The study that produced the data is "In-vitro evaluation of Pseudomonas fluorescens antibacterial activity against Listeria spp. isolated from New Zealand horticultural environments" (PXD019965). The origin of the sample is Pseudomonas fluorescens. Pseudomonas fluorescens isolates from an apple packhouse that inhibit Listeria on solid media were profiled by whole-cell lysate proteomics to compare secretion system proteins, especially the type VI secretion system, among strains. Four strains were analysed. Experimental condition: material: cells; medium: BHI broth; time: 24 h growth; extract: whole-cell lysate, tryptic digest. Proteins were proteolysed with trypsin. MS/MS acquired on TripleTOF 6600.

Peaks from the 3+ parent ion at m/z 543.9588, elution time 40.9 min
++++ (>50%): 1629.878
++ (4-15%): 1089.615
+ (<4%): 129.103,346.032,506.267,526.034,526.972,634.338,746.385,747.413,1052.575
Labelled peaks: {"634.338": "y(6)", "747.413": "y(7)", "1052.575": "y(10)", "746.385": "b(7)", "129.103": "y(1)-H2O"}
Candidate: KYNTAPAHIAETVSK
Confidence: 0.90
Monoisotopic mass: 1628.8522 Da
Error: +1.4 ppm
Explained intensity: 10%
Backbone bonds with an ion: 4 of 14
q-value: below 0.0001
Precursor neutral mass: 1628.855 Da